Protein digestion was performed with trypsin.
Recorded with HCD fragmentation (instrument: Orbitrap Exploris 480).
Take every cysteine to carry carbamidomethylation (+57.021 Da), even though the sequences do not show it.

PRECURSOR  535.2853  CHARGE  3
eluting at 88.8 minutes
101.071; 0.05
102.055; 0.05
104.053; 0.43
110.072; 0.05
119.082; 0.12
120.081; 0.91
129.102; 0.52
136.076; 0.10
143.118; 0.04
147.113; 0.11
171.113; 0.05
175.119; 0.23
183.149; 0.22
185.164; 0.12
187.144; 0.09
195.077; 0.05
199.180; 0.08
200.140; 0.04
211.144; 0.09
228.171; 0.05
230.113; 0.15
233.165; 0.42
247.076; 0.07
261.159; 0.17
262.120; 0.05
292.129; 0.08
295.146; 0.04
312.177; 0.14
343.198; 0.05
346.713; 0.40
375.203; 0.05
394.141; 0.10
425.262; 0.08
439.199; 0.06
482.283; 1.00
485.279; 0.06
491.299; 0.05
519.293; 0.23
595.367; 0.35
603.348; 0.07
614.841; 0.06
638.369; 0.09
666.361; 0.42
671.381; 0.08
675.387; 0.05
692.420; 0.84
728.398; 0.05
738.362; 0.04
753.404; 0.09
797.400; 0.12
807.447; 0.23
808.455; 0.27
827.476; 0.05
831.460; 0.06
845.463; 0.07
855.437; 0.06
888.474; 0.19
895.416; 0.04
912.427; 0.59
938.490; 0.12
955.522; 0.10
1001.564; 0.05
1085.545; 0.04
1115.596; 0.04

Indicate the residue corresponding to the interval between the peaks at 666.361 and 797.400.
The interval measures 131.039 and matches methionine (M), residue mass 131.040.

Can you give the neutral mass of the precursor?
(m/z − 1.00728) × 3 = 1602.834 Da.

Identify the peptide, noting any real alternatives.
KVSGFFMDPLGIHR (near certain)

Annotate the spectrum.
  104.053 immonium M
  110.072 immonium H
  120.081 immonium F
  143.118 internal-LG-28
  171.113 internal-LG
  175.119 y1
  211.144 b2-17
  228.171 b2
  247.076 internal-MD
  292.129 internal-SGF
  295.146 internal-FF
  312.177 y2
  346.713 y6^2
  394.141 internal-FMD
  425.262 y3
  439.199 internal-SGFF
  482.283 y4
  491.299 a5
  519.293 b5
  595.367 y5
  638.369 a6
  666.361 b6
  675.387 y6-17
  692.420 y6
  797.400 b7
  807.447 y7
  912.427 b8
  938.490 y8

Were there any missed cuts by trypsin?
1, namely after K1.

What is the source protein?
Dipeptide binding component of ABC transporter (dppA, Q1ML81, Rhizobium johnstonii), residues 510 to 523; number of other genes with the same peptide: 11.